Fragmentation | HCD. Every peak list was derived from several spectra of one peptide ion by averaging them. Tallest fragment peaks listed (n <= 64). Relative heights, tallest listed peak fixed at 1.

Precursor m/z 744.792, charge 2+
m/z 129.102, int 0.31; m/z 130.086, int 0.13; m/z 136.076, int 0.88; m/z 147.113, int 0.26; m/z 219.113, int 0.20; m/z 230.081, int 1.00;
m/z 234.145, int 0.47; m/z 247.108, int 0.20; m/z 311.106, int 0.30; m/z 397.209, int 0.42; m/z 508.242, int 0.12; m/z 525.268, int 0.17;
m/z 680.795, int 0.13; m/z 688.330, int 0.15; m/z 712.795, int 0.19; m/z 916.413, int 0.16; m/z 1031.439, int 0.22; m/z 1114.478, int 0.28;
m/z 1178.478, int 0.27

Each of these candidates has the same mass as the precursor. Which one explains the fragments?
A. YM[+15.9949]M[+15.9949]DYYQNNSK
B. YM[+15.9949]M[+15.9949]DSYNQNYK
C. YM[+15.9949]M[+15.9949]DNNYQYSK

Result: C, YM[+15.9949]M[+15.9949]DNNYQYSK. Matched b and y ions per candidate: 6 for A, 5 for B and 9 for C.

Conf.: 0.99
Assigned peaks:
y1-H2O: 129.102
y1-NH3: 130.086
immonium Y: 136.076
y1: 147.113
int. DN: 230.081
y2: 234.145
b2-CH4SO: 247.108
b2: 311.106
y3: 397.209
y4-NH3: 508.242
y4: 525.268
y5: 688.330
prec-CH4SO²⁺: 712.795
y7: 916.413
y8: 1031.439
y9-CH4SO: 1114.478
y9: 1178.478